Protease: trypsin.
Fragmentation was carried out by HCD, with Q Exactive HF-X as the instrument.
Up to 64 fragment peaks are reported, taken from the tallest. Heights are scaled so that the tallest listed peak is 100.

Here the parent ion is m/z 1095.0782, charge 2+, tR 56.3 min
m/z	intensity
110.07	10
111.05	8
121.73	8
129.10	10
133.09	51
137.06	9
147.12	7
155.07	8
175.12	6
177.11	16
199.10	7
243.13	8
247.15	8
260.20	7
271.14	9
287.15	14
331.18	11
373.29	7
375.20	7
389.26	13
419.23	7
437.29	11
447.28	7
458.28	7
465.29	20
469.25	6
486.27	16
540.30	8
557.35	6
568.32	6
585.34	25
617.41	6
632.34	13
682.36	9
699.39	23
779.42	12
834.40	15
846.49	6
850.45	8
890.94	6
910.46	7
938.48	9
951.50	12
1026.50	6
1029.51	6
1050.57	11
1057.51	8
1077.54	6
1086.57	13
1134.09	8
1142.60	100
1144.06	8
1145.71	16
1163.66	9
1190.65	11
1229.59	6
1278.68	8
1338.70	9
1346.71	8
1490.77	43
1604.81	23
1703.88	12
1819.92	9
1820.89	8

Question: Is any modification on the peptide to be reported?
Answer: No, none.

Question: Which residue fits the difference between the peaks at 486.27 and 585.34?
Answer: It works out to 99.07, which fits valine (V) (residue mass 99.07).

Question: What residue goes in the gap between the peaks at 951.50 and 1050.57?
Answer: The peaks are 99.07 apart, matching valine (V) with residue mass 99.07.

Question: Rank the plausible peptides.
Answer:
1. SKGNVVNPDDIVTAFGADTLR	0.99

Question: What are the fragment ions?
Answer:
175.12,y1
271.14,int GNV
389.26,y3
458.28,a5
469.25,b5-NH3
486.27,b5
568.32,b6-NH3
585.34,b6
632.34,y6
682.36,b7-NH3
699.39,b7
779.42,y7
850.45,y8
951.50,y9
1026.50,b10
1050.57,y10
1086.57,precursor-NH3(2+)
1163.66,y11
1278.68,y12
1490.77,y14
1604.81,y15
1703.88,y16